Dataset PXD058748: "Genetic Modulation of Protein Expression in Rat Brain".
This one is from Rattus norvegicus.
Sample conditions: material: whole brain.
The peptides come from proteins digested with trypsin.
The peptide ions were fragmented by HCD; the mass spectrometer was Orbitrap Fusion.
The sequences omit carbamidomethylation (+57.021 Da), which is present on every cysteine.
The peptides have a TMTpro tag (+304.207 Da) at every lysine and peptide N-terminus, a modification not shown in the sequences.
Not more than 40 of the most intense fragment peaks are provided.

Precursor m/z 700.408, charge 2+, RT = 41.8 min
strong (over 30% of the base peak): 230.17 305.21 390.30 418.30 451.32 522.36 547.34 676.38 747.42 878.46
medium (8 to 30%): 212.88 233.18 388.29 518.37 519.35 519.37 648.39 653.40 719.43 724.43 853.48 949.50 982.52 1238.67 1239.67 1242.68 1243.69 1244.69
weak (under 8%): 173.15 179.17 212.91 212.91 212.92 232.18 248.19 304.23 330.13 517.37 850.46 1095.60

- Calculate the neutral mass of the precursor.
  1398.801 Da, from (m/z − 1.00728) × 2.

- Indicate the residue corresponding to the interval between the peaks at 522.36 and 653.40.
  They sit 131.04 apart, and that matches methionine (M) (residue mass 131.04).

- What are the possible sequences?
  LEEAMAK
Conf.: confident, 99%

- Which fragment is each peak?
  y1 at 451.32 | y2 at 522.36 | y3 at 653.40 | y4 at 724.43 | y5 at 853.48 | y6 at 982.52 | b1 at 418.30 | b2 at 547.34 | b3 at 676.38 | b4 at 747.42 | b5 at 878.46 | b6 at 949.50 | a1 at 390.30 | a2 at 519.35 | a3 at 648.39 | a4 at 719.43 | a5 at 850.46 | internal EEA at 330.13 | whole tag at 305.21